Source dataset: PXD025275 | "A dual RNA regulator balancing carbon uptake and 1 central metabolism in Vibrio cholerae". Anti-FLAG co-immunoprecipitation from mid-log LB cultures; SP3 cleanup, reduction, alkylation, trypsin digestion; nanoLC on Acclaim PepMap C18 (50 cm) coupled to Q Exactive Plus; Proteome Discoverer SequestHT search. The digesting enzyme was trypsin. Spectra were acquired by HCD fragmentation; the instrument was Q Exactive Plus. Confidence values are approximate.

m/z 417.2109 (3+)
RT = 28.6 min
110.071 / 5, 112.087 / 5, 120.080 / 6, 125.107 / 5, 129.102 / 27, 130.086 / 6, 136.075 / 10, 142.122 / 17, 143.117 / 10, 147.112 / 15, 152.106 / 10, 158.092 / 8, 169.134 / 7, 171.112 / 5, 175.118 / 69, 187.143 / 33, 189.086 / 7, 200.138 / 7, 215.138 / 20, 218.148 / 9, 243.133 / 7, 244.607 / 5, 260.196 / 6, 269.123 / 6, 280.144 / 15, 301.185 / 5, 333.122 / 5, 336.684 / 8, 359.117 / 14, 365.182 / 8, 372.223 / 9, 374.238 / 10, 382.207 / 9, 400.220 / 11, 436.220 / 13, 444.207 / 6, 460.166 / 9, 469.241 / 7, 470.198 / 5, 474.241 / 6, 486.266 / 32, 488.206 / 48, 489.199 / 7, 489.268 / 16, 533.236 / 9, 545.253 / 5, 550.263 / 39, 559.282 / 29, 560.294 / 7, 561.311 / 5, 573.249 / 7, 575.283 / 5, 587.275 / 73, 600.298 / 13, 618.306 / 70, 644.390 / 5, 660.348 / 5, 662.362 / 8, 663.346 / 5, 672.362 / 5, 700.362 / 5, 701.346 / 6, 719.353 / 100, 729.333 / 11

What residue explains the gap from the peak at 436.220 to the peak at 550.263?
gap=114.043; residue=asparagine (N); residue mass=114.043

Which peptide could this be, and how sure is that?
TDRDVINAM[Oxidation]AK (confidence 99%)

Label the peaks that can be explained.
147.112 is y1; 218.148 is y2; 365.182 is y3; 436.220 is y4; 550.263 is y5; 663.346 is y6; 488.206 is b4; 244.607 is b4^2; 587.275 is b5; 700.362 is b6; 129.102 is y1-H2O; 130.086 is y1-NH3; 200.138 is y2-H2O; 301.185 is y3-CH4SO; 372.223 is y4-CH4SO; 486.266 is y5-CH4SO; 533.236 is y5-NH3; 470.198 is b4-H2O; 189.086 is a2; 559.282 is a5; 672.362 is a6; 333.122 is int. NAM[Oxidation]; 112.087 is immonium R-NH3

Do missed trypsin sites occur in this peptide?
1, located after R3.

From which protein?
Efflux pump component MtrF (VC_0880, Q9KTM2), residues 352 to 362.

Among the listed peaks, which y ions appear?
y1, y2, y3, y4, y5 and y6.

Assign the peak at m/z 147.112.
Identity of m/z 147.112: y1 - the last residue (K), charge 1+.